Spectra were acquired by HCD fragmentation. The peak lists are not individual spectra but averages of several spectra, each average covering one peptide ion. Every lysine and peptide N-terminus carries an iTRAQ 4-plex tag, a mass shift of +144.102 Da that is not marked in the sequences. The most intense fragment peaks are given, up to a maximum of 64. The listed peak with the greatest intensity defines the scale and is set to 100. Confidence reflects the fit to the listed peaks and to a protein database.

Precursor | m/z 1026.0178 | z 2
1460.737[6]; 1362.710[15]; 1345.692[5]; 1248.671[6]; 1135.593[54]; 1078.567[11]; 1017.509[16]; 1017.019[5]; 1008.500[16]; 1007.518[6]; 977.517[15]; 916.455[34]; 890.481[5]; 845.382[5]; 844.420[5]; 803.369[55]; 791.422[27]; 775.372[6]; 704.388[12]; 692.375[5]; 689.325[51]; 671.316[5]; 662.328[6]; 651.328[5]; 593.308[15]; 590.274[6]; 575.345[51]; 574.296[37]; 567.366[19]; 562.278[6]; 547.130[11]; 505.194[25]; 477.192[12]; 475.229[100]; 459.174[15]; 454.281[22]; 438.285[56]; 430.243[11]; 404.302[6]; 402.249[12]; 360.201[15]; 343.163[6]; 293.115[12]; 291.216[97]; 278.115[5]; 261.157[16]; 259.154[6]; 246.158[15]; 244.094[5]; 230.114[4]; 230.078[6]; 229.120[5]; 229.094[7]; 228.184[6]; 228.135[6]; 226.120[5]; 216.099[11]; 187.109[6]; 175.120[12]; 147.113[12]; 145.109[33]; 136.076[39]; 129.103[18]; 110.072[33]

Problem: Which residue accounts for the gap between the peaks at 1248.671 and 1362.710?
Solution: Gap 114.039: asparagine (N), residue mass 114.043.

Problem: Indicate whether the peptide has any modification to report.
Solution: No modification to report.

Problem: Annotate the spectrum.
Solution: y1 291.22 | y2 438.29 | y3 575.35 | y4 704.39 | y5 791.42 | y6 890.48 | y7 977.52 | y8 1078.57 | y9 1135.59 | y10 1248.67 | y11 1362.71 | b1 246.16 | b2 360.20 | b3 475.23 | b4 574.30 | b5 689.33 | b6 803.37 | b7 916.46 | y11-17 1345.69 | b5-18 671.32 | a6 775.37 | precursor-18^2+ 1017.02 | precursor-17^2+ 1017.51 | internal SV 187.11 | internal NI 228.14 | internal ND 230.08 | internal DNI 343.16 | imm(H) 110.07 | tag ion 145.11

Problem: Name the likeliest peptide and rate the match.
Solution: TNDVDNIGTSVSEHFK
Certainty: 99%

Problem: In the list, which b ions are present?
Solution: b1, b2, b3, b4, b5, b6 and b7.